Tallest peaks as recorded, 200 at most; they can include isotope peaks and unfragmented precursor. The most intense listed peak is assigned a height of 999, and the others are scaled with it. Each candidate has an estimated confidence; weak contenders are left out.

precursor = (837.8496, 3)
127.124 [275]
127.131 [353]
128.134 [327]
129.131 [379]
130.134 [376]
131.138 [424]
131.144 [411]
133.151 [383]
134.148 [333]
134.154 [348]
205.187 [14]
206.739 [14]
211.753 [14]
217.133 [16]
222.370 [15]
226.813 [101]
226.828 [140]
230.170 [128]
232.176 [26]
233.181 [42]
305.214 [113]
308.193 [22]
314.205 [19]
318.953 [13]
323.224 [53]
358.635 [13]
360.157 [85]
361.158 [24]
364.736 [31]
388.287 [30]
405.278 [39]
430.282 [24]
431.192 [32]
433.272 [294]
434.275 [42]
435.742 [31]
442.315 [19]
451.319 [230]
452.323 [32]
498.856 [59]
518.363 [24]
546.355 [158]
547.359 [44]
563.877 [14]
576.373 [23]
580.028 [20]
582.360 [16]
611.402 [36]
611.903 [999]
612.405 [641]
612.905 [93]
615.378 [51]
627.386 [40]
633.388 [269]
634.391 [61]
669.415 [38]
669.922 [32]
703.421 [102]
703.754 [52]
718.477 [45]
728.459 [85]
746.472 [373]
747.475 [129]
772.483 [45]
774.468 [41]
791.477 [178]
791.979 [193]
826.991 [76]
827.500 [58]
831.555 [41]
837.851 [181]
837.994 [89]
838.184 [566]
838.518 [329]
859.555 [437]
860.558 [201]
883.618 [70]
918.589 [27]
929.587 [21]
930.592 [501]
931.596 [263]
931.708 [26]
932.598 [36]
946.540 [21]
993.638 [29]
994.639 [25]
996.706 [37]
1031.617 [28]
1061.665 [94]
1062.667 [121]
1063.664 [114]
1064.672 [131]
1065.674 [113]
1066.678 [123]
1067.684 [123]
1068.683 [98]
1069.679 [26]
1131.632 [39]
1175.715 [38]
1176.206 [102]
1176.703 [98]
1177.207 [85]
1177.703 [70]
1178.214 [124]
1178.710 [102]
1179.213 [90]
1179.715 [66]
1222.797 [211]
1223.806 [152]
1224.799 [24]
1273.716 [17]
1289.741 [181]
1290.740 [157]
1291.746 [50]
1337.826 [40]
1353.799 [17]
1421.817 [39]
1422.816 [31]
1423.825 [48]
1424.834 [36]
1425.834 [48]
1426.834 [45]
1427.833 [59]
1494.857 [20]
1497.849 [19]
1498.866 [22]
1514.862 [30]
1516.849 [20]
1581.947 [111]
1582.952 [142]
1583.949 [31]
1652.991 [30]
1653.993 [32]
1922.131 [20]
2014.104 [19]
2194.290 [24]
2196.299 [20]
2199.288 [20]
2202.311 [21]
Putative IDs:
1. (tmtpro)-QLSLLAPFDPELK(tmtpro)K(tmtpro): confident
PTMs: a TMTpro tag on the N-terminus, a TMTpro tag on K13 and a TMTpro tag on K14 | Calculated mass: 2510.5294 Da | Precursor mass error: -1.0 ppm | Explained intensity: 71% | Bond coverage: 11 of 13 | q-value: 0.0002 | Organism: Bdellovibrio bacteriovorus | Observed mass: 2510.527 Da | Order not fixed by the main ion series: P7-F8, P10-E11
Matched peaks:
mz,ion
451.319,y1
883.618,y2
442.315,y2++
996.706,y3
498.856,y3++
1222.797,y5
611.903,y5++
1337.826,y6
669.415,y6++
1581.947,y8
791.477,y8++
1652.991,y9
826.991,y9++
433.272,b1
546.355,b2
633.388,b3
746.472,b4
859.555,b5
930.592,b6
1289.741,b9
1031.617,y13-NH3++
615.378,b3-H2O
728.459,b4-H2O
405.278,a1
518.363,a2
718.477,a4
831.555,a5
837.851,precursor+++
314.205,int. LSL
360.157,int. PFD
431.192,int. APFD
772.483,int. PELK(tmtpro)
305.214,whole tag
127.124,reporter ion
127.131,reporter ion
128.134,reporter ion
129.131,reporter ion
130.134,reporter ion
131.138,reporter ion
131.144,reporter ion
133.151,reporter ion
134.148,reporter ion
134.154,reporter ion
361.158,int. PFD 13C
434.275,b1 13C
452.323,y1 13C
547.359,b2 13C
612.405,y5++ 13C
612.905,y5++ 13C2
634.391,b3 13C
669.922,y6++ 13C
747.475,b4 13C
791.979,y8++ 13C
827.500,y9++ 13C
860.558,b5 13C
931.596,b6 13C
932.598,b6 13C2
1223.806,y5 13C
1224.799,y5 13C2
1290.740,b9 13C
1291.746,b9 13C2
1582.952,y8 13C
1583.949,y8 13C2
1653.993,y9 13C

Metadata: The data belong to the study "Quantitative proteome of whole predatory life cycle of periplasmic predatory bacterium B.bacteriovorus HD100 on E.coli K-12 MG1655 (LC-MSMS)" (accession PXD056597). Source organism: Bdellovibrio bacteriovorus HD100. Experimental condition: strain: HD100 and K-12 MG1655; material: cell pellet; genotype: wild type; medium: Ca/HEPES buffer. Enzyme used for proteolysis: trypsin. The peptides were measured on Orbitrap Fusion Lumos.